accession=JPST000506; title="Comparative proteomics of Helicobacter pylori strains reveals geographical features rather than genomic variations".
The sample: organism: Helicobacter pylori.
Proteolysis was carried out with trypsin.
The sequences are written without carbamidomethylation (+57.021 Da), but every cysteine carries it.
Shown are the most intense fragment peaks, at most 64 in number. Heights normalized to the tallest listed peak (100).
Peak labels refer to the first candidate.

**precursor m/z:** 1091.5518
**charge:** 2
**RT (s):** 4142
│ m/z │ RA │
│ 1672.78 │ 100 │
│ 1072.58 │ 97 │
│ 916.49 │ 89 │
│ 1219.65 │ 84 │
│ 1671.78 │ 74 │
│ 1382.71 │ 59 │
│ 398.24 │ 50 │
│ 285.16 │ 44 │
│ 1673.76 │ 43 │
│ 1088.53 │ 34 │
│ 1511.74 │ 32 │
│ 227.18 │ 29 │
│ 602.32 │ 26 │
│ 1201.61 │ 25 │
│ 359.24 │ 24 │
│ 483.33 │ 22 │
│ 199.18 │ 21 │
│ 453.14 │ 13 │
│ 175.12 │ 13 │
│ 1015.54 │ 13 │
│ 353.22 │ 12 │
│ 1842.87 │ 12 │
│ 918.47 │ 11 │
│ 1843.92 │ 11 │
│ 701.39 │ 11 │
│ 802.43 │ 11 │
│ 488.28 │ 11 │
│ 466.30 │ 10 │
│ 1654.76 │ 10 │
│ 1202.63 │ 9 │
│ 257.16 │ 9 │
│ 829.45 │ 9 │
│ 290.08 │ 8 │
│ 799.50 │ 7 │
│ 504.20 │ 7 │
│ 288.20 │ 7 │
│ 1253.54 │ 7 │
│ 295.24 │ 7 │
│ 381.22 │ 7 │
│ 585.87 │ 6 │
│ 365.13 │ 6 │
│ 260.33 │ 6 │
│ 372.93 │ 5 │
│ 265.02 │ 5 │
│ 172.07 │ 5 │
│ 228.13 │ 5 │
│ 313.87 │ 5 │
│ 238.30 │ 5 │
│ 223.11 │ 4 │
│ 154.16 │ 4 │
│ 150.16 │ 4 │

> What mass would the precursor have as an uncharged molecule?
With 1.00728 as the proton mass, (m/z − 1.00728) × 2 = 2181.089 Da.

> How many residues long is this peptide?
The peptide has 19 residues.

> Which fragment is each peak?
y1+ +R	175.12
y2+ +L	288.20
y3+ +A	359.24
y4+ +E	488.28
y5+ +N	602.32
y6+ +V	701.39
y7+ +Q	829.45
y8+ +S	916.49
y9+ +V	1015.54
y10+ +G	1072.58
y11+ +F	1219.65
y12+ +Y	1382.71
y13+ +E	1511.74
y14+ +C	1671.78
b2+ +IL	227.18
b4+ +NG	398.24
y11-H2O+	1201.61
y11-NH3+	1202.63
y14-NH3+	1654.76
b4-NH3+	381.22
a2+	199.18
NG internal	172.07
LN internal	228.13
LNG internal	285.16
CE internal	290.08
CEY internal	453.14
y14+ iso1	1672.78

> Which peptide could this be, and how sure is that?
1. ILNGICEYFGVSQVNEALR (confidence 99%)

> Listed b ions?
b2 and b4.